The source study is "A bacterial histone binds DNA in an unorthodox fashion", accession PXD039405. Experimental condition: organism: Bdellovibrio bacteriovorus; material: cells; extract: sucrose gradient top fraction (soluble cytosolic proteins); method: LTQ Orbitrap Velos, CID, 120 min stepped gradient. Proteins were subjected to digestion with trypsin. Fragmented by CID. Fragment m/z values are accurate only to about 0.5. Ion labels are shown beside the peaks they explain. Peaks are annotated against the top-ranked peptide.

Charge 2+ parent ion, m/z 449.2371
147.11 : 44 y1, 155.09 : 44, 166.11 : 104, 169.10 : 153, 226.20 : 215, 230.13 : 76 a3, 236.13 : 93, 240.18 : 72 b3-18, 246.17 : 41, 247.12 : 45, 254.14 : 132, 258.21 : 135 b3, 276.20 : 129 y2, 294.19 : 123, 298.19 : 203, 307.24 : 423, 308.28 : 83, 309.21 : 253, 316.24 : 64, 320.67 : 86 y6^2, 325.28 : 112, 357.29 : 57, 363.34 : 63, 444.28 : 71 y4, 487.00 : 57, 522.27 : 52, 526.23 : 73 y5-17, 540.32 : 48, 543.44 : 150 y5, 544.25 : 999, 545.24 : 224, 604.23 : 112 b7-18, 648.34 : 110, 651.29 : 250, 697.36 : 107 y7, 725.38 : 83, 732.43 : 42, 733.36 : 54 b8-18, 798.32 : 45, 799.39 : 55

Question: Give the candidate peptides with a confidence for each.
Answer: EAGPVPAEK
How sure: firm

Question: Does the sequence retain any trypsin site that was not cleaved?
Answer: No.

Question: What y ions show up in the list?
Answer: y1, y2, y4, y5, y6 and y7.